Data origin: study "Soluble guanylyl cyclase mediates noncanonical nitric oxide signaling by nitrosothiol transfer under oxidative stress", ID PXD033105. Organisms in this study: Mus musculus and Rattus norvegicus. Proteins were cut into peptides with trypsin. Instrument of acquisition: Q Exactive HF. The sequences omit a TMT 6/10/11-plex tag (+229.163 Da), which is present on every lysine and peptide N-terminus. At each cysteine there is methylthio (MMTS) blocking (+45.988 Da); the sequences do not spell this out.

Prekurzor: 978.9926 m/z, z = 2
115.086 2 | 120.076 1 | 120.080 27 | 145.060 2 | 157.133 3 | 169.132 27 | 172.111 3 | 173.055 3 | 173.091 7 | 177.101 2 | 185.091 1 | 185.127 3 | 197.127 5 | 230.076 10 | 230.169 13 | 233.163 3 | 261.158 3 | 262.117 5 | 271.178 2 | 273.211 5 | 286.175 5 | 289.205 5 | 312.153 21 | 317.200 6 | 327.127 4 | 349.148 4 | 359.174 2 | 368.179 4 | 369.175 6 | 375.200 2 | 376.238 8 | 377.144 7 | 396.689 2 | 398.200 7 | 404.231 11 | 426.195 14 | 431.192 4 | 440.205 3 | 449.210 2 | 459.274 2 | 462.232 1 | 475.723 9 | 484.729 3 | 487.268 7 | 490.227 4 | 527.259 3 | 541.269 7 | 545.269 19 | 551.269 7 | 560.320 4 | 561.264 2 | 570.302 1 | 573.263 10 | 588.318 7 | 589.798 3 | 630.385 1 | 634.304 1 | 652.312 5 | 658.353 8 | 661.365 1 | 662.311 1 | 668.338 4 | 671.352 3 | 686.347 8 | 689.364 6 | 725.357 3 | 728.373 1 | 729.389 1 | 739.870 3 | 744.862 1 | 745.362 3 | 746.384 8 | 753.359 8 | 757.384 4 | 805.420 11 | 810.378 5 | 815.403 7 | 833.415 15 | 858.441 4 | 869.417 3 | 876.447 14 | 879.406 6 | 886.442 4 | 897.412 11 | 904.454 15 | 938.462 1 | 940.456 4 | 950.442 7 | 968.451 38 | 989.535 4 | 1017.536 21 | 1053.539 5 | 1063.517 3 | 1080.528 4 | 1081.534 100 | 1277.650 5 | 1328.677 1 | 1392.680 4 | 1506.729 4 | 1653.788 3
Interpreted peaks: 1081.534 b9; 968.451 b8; 169.132 PV-CO internal; 120.080 imm. F; 312.153 PVD internal; 1017.536 b9-CH4SO; 833.415 b7-CH4SO; 904.454 b8-CH4SO; 876.447 y9; 426.195 PVDGG internal; 230.169 cleaved tag; 404.231 b2; 897.412 b7; 573.263 PVDGGF internal; 230.076 DGG internal; 746.384 b6-CH4SO; 376.238 a2; 753.359 b5; 173.091 y2-H2O; 950.442 b8-H2O; 487.268 b3-CH4SO; 551.269 b3; 588.318 b4-CH4SO; 377.144 DGGF internal; 369.175 PVDG internal; 317.200 b1; 879.406 b7-H2O; 689.364 b5-CH4SO; 810.378 b6; 197.127 PV internal; 286.175 y3-H2O; 1277.650 b11; 289.205 a1; 652.312 b4; 1053.539 a9; 262.117 GGF internal; 940.456 a8; 989.535 y10; 1392.680 b12; 1506.729 b14; 233.163 FL-CO internal; 157.133 AL-CO internal; 261.158 FL internal; 1063.517 b9-H2O; 173.055 DG internal; 869.417 a7; 1653.788 b15; 185.127 AL internal; 375.200 GGFL internal; 145.060 GS internal; 662.311 y7-H2O; 1328.677 b12-CH4SO; 634.304 b4-H2O
Peptide: SSM(ox)TTGSALPVDGGFLAT
Confidence: confident, 99%
Elemental formula: C81[13C]4H138N19[15N]O30S
Calculated monoisotopic mass: 1955.9713 Da
Explained intensity: 75%
Protein: L-xylulose reductase (Dcxr, Q920P0)
Species: Rattus norvegicus
Neutral mass: 1955.971 Da